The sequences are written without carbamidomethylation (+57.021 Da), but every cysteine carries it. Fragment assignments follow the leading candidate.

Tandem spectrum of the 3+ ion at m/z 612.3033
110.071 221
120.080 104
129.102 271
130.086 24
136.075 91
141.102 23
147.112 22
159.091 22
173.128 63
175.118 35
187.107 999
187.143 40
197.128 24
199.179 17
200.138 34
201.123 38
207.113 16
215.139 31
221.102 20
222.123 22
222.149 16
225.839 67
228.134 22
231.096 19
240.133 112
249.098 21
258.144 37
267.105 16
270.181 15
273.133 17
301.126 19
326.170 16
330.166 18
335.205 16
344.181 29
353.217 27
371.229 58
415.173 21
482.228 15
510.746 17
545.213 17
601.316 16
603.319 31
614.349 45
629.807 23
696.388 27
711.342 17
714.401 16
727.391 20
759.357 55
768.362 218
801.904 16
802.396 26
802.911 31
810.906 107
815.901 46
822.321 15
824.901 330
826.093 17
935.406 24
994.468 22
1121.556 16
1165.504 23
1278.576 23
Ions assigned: 187.107 -> y2 +PA, 258.144 -> b2 +EK, 371.229 -> b3 +L, 601.316 -> b5 +TE, 714.401 -> b6 +L, 1121.556 -> b9 +MFE, 629.807 -> b10++ +H, 711.342 -> b11++ +Y, 768.362 -> b12++ +N, 824.901 -> b13++ +I, 240.133 -> b2-H2O, 353.217 -> b3-H2O, 696.388 -> b6-H2O, 759.357 -> b12-H2O++, 815.901 -> b13-H2O++, 187.143 -> int. LT-CO, 197.128 -> int. LT-H2O, 200.138 -> int. NI-CO, 215.139 -> int. LT, 228.134 -> int. NI, 231.096 -> int. TE, 273.133 -> int. HY-CO, 301.126 -> int. HY, 326.170 -> int. LTE-H2O, 344.181 -> int. LTE, 415.173 -> int. HYN, 545.213 -> int. MFEH, 110.071 -> imm H, 120.080 -> imm F, 136.075 -> imm Y
Suggested sequence: EKLTELMFEHYNIPA
Confidence in the match: near certain, 99%
Error: -4.9 ppm
Intensity explained: 70%
Cleavages seen: 9 of 14
Protein: Actin-like protein 6A (ACTL6A, O96019)
Species: Homo sapiens
Precursor neutral mass: 1833.888 Da
Residues the ladder does not order: E1-K2, T4-E5, M7-E9, P14-A15

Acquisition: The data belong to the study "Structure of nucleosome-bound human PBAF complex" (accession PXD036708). Species: Homo sapiens. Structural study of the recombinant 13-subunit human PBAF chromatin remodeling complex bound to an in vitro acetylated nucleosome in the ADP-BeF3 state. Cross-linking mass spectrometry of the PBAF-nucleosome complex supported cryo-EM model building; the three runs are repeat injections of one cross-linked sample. Experimental condition: strain: Expi293F; material: purified recombinant PBAF complex bound to acetylated nucleosome; treatment: DSS cross-linking with ADP-BeF3. For digestion, trypsin was used. Run on Q Exactive, fragmented with HCD.